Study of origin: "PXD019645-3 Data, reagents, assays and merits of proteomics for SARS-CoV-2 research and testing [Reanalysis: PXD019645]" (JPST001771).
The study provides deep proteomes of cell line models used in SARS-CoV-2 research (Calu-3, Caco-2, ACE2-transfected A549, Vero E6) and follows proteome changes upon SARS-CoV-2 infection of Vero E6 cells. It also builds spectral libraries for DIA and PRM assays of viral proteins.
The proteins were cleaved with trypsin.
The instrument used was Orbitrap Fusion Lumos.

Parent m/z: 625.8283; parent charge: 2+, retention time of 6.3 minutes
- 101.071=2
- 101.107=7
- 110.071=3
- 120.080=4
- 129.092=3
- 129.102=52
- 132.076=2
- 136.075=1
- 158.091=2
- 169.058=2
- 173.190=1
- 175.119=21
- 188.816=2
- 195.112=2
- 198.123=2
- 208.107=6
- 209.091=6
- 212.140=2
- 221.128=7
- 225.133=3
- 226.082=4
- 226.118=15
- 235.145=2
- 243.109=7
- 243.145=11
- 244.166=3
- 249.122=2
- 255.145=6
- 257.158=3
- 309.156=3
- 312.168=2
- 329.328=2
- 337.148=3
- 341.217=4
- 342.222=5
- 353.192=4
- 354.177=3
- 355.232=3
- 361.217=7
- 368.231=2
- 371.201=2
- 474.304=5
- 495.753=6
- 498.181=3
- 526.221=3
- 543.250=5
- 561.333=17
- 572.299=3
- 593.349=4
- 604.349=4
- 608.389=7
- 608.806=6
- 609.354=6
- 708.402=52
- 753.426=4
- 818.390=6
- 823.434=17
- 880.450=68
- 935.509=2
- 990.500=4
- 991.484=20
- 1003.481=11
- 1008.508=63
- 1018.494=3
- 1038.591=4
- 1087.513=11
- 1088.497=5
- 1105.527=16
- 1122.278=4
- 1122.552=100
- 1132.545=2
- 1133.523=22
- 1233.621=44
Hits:
#1 KNQGDFSLSVR [0.99]
PTMs: none | Formula: C53H87N17O18 | Calculated monoisotopic mass: 1249.6415 Da | Matched intensity: 62% | Cleavages seen: 9 of 10 | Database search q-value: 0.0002 | Measured neutral mass: 1249.642 Da
Interpreted peaks:
  1122.552 y(10)
  880.450 y(8)
  1008.508 y(9)
  708.402 y(6)
  175.119 y(1)
  991.484 y(9)-NH3
  823.434 y(7)
  561.333 y(5)
  1105.527 y(10)-NH3
  226.118 b(2)-NH3
  243.145 b(2)
  243.109 internal-NQ
  101.107 a(1)
  361.217 y(3)
  495.753 y(9)-H2O++
  474.304 y(4)
  543.250 b(5)
  120.080 immonium F
  990.500 y(9)-H2O
  353.192 b(3)-H2O
  337.148 b(6)-NH3++
  526.221 b(5)-NH3
  225.133 b(2)-H2O
  354.177 b(3)-NH3
  257.158 y(2)-NH3
  371.201 b(3)
  101.071 immonium Q
  158.091 y(1)-NH3